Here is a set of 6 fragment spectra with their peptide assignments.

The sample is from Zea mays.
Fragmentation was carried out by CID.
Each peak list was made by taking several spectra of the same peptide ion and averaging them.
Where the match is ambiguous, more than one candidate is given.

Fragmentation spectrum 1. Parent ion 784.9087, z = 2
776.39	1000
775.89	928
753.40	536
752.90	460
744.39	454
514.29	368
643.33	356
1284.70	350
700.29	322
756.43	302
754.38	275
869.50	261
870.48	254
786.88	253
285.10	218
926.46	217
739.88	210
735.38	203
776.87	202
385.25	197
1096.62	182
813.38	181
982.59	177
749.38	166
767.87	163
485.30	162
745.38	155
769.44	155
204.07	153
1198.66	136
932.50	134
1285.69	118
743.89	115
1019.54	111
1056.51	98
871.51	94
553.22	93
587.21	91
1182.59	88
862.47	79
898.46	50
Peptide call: M[Oxidation]HSTNLLLEEPIR 0.99
Calculated mass: 1567.8028 Da
Peak annotations:
* 385.25 = y3+
* 514.29 = y4+
* 643.33 = y5+
* 869.50 = y7+
* 1096.62 = y9+
* 1284.70 = y11+
* 285.10 = b2+
* 587.21 = b5+
* 700.29 = b6+
* 813.38 = b7+
* 926.46 = b8+
* 749.38 = b7-CH4SO+
* 862.47 = b8-CH4SO+
* 898.46 = a8+
* 752.90 = p-CH4SO++
* 775.89 = p-H2O++
* 776.39 = p-NH3++
* 753.40 = p-CH4SO++ iso1
* 1285.69 = y11+ iso1

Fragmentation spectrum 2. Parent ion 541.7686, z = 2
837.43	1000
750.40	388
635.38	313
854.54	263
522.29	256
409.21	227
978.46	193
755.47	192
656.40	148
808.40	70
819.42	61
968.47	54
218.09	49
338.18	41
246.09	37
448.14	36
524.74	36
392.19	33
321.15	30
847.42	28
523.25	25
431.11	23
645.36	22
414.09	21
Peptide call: NMSDLIAYR 0.99
Calculated mass: 1081.5226 Da
Peak annotations:
* 338.18 = y2+
* 409.21 = y3+
* 522.29 = y4+
* 635.38 = y5+
* 750.40 = y6+
* 837.43 = y7+
* 968.47 = y8+
* 246.09 = b2+
* 448.14 = b4+
* 321.15 = y2-NH3+
* 392.19 = y3-NH3+
* 819.42 = y7-H2O+
* 431.11 = b4-NH3+
* 218.09 = a2+

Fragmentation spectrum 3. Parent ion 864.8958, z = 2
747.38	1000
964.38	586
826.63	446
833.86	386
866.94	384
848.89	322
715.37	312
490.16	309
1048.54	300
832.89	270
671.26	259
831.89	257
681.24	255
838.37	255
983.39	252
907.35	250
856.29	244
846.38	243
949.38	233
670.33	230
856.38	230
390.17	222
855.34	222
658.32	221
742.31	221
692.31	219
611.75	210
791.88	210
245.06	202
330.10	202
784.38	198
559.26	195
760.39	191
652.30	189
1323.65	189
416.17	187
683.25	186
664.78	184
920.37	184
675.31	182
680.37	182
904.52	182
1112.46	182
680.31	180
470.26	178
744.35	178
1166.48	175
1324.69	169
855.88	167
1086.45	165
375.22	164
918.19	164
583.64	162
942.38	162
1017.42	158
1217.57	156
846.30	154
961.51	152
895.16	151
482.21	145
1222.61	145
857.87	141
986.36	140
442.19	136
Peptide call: M[Oxidation]EETSSSTLPSTSDIK 0.90
Calculated mass: 1727.7771 Da
Peak annotations:
* 375.22 = y3+
* 747.38 = y7+
* 961.51 = y9+
* 1048.54 = y10+
* 1222.61 = y12+
* 1323.65 = y13+
* 681.24 = b6+
* 1166.48 = b11+
* 964.38 = b9-H2O+
* 832.89 = p-CH4SO++
* 855.88 = p-H2O++
* 856.38 = p-NH3++

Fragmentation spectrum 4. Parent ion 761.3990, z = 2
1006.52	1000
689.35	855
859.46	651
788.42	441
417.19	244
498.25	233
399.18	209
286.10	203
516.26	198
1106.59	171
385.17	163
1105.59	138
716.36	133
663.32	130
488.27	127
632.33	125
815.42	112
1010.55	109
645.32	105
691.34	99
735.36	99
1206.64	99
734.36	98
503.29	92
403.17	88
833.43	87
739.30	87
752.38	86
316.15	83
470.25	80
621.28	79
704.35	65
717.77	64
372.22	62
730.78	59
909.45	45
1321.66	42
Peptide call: LSDTVFAVGEQLSR 0.99
Calculated mass: 1520.7835 Da
Peak annotations:
* 503.29 = y4+
* 632.33 = y5+
* 689.35 = y6+
* 788.42 = y7+
* 859.46 = y8+
* 1006.52 = y9+
* 1105.59 = y10+
* 1206.64 = y11+
* 1321.66 = y12+
* 316.15 = b3+
* 417.19 = b4+
* 516.26 = b5+
* 663.32 = b6+
* 734.36 = b7+
* 833.43 = b8+
* 399.18 = b4-H2O+
* 498.25 = b5-H2O+
* 645.32 = b6-H2O+
* 716.36 = b7-H2O+
* 815.42 = b8-H2O+
* 488.27 = a5+
* 752.38 = p-H2O++
* 403.17 = int. SDTV
* 1106.59 = y10+ iso1

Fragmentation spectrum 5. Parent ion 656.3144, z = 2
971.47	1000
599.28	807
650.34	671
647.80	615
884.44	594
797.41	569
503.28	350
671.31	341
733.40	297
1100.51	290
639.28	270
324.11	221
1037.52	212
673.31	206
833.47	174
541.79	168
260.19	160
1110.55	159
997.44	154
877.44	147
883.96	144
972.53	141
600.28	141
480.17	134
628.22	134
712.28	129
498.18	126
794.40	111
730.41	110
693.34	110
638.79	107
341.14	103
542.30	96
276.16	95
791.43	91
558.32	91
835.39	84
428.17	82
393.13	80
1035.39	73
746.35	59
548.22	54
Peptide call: NPESSFFQDIK 0.99
Calculated mass: 1310.6143 Da
Peak annotations:
* 260.19 = y2+
* 503.28 = y4+
* 650.34 = y5+
* 797.41 = y6+
* 884.44 = y7+
* 971.47 = y8+
* 1100.51 = y9+
* 599.28 = y10++
* 341.14 = b3+
* 428.17 = b4+
* 324.11 = b3-NH3+
* 498.18 = b5-NH3+
* 1035.39 = b9-NH3+
* 647.80 = p-NH3++

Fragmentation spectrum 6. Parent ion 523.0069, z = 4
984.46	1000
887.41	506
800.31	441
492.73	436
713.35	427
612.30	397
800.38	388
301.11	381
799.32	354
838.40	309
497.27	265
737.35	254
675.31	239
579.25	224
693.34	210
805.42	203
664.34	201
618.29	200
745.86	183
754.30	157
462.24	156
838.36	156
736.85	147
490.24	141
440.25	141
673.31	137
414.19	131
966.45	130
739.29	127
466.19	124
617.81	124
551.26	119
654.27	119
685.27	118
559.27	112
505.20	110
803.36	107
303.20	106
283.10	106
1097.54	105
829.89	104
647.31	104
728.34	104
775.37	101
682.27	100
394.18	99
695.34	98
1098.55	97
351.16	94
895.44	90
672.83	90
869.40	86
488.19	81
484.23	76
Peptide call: N[Deamidated]GQLGQQQHLPSSTDGHGVK 0.90; NGQ[Deamidated]LGQQQHLPSSTDGHGVK 0.10
Positional isomers that this scan does not fully resolve.
Calculated mass: 2087.9984 Da
Peak annotations (best match):
* 303.20 = y3+
* 440.25 = y4+
* 497.27 = y5+
* 612.30 = y6+
* 713.35 = y7+
* 800.38 = y8+
* 887.41 = y9+
* 984.46 = y10+
* 492.73 = y10++
* 1097.54 = y11+
* 617.81 = y12++
* 745.86 = y14++
* 838.40 = y16++
* 559.27 = y16+++
* 301.11 = b3+
* 414.19 = b4+
* 695.34 = y7-H2O+
* 869.40 = y9-H2O+
* 966.45 = y10-H2O+
* 484.23 = y10-NH3++
* 672.83 = y13-H2O++
* 673.31 = y13-NH3++
* 736.85 = y14-H2O++
* 737.35 = y14-NH3++
* 829.89 = y16-NH3++
* 283.10 = b3-H2O+
* 838.36 = b8-NH3+
* 394.18 = int. QQH
* 488.19 = int. PSSTD
* 1098.55 = y11+ iso1